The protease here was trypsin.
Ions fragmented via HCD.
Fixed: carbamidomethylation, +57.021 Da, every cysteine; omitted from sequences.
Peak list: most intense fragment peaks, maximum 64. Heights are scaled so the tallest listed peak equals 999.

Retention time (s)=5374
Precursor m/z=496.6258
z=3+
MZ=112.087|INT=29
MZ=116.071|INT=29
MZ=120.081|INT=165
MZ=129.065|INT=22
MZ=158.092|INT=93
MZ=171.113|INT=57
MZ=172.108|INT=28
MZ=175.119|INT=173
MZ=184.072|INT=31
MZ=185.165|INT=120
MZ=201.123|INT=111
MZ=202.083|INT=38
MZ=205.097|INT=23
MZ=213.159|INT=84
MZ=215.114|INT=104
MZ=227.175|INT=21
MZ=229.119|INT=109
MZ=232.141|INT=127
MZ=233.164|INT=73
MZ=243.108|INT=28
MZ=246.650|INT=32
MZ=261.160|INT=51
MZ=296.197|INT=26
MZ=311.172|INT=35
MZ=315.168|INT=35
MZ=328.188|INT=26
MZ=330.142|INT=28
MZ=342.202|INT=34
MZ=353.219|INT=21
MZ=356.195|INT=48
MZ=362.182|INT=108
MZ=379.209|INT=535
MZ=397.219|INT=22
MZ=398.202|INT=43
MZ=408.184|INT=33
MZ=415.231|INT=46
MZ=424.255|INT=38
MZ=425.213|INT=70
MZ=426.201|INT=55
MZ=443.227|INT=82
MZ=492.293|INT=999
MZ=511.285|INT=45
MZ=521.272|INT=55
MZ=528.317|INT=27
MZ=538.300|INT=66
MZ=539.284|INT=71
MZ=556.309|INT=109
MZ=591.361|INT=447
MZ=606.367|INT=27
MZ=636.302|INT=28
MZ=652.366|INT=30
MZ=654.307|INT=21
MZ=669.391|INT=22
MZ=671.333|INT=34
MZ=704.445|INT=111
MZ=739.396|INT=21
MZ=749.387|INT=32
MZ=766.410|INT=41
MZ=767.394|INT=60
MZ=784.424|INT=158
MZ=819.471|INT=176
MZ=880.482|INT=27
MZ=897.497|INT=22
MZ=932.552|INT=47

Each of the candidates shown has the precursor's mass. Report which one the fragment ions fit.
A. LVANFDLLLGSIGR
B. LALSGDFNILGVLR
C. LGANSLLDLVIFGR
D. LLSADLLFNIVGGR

Answer C: LGANSLLDLVIFGR. Matched fragment ions of the b and y series: 3 for A, 2 for B, 16 for C and 3 for D.

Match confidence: confident
Explained peaks: immonium R-NH3 112.087, immonium F 120.081, int. GA 129.065, y1-NH3 158.092, b2 171.113, y1 175.119, int. NS-H2O 184.072, int. LV-CO 185.165, int. SL 201.123, int. NS 202.083, int. FG 205.097, int. LV 213.159, y2-NH3 215.114, int. LL 227.175, int. LD 229.119, y2 232.141, int. IF-CO 233.164, int. GAN 243.108, y4++ 246.650, int. IF 261.160, int. NSL 315.168, int. DLV 328.188, int. GANS 330.142, int. LLD 342.202, b4 356.195, y3-NH3 362.182, y3 379.209, a5 415.231, b5-H2O 425.213, b5-NH3 426.201, b5 443.227, y4 492.293, a6 528.317, b6-H2O 538.300, b6-NH3 539.284, b6 556.309, y5 591.361, b7-NH3 652.366, b7 669.391, y6 704.445, b8-H2O 766.410, b8-NH3 767.394, b8 784.424, y7 819.471, b9-NH3 880.482, b9 897.497, y8 932.552